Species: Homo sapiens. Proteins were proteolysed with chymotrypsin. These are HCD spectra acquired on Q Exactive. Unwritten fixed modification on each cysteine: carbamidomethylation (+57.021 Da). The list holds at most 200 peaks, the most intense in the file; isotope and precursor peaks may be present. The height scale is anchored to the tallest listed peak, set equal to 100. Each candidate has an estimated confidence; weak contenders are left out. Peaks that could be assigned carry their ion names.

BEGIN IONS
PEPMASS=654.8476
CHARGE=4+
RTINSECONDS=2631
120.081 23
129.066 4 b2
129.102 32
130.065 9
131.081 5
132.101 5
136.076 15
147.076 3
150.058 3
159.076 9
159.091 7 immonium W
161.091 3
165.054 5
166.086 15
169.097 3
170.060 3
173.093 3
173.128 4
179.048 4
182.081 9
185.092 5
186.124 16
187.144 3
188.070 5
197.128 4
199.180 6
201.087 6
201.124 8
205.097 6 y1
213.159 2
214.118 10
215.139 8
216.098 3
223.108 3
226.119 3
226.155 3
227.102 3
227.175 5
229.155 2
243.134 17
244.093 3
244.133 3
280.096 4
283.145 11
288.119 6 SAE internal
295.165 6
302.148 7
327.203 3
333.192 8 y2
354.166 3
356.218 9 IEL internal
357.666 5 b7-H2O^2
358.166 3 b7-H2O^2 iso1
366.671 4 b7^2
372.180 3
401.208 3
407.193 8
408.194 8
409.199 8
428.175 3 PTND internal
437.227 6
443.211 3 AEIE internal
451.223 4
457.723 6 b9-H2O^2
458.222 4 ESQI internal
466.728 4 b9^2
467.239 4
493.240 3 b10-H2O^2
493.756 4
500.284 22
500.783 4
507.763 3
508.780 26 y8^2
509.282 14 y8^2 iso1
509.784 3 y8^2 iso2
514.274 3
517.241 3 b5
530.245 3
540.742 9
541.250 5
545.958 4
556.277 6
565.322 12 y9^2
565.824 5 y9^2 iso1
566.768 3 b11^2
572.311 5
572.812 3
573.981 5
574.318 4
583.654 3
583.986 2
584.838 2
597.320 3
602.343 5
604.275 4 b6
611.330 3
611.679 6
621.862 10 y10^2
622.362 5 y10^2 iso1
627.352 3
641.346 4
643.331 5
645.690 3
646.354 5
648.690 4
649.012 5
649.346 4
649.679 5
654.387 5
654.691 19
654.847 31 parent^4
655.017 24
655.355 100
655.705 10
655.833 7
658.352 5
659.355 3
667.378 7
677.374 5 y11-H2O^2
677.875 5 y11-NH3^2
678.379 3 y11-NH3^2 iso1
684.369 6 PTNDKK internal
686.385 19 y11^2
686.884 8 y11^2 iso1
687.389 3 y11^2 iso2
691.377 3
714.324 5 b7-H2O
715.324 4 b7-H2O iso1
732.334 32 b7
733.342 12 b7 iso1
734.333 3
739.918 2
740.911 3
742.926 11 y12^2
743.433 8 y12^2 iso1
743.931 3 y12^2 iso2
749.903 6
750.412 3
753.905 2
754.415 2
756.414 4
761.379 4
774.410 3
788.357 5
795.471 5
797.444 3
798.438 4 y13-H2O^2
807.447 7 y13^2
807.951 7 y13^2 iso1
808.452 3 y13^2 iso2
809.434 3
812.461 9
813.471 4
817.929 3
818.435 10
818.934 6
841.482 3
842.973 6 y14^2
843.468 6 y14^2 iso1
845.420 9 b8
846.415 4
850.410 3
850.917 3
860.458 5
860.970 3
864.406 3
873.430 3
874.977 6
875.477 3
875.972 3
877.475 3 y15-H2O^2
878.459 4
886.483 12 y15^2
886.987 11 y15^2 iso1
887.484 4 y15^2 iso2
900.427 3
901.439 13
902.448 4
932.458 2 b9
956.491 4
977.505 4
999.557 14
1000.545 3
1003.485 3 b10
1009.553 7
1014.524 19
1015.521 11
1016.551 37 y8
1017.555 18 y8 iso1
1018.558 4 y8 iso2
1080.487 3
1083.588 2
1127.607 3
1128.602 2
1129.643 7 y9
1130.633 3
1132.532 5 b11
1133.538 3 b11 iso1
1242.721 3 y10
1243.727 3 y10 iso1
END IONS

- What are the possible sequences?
  1. AGMKESQISAEIELLPTNDKKKW (0.99)

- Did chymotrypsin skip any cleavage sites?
  1, after L14.

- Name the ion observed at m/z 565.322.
  m/z 565.322 is labelled y9^2, which refers to the last 9 residues (LPTNDKKKW), charge 2+.

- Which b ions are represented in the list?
  b2, b5, b6, b7, b8, b9, b10 and b11.